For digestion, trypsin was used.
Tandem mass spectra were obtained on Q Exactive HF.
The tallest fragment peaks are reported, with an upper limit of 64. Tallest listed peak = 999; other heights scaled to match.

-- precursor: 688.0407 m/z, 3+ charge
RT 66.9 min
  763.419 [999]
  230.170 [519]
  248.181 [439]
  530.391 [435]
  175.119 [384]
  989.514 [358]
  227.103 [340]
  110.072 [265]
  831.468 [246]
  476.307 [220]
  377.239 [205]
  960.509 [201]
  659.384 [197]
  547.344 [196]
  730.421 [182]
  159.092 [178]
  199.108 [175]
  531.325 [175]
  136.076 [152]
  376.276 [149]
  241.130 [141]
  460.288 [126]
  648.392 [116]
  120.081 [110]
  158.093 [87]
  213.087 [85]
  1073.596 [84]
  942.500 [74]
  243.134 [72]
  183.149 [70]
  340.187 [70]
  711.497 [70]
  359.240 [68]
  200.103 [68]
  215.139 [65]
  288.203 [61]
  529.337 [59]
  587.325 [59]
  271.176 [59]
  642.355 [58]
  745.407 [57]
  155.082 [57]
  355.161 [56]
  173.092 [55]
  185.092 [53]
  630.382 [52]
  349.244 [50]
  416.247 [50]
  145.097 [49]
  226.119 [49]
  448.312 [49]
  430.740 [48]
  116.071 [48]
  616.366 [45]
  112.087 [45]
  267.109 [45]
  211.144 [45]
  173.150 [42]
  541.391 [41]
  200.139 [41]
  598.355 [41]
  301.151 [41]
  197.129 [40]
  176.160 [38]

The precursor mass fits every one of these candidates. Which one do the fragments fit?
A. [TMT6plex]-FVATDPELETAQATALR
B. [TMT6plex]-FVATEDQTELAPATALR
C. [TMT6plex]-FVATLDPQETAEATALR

Candidate A, [TMT6plex]-FVATDPELETAQATALR. Ion types: b and y; matched: 16 for A, 9 for B and 9 for C.

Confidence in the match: very high, 99%
Fragment assignments: 763.419 (b(5)), 230.170 (tag ion), 175.119 (y(1)), 989.514 (b(7)), 227.103 (internal PE), 831.468 (y(8)), 476.307 (b(2)), 377.239 (b(1)), 960.509 (y(9)), 659.384 (y(6)), 547.344 (b(3)), 730.421 (y(7)), 199.108 (internal PE-CO), 531.325 (y(5)), 460.288 (y(4)), 648.392 (b(4)), 120.081 (imm F), 158.093 (y(1)-NH3), 213.087 (internal DP), 1073.596 (y(10)), 942.500 (y(9)-H2O), 243.134 (internal EL), 340.187 (internal PEL), 359.240 (y(3)), 200.103 (internal AQ), 215.139 (internal EL-CO), 288.203 (y(2)), 529.337 (b(3)-H2O), 271.176 (y(2)-NH3), 642.355 (y(6)-NH3), 745.407 (b(5)-H2O), 155.082 (internal AT-H2O), 173.092 (internal AT), 185.092 (internal DP-CO), 630.382 (b(4)-H2O), 349.244 (a(1)), 145.097 (internal AT-CO), 448.312 (a(2)), 112.087 (imm R-NH3), 301.151 (internal TAQ)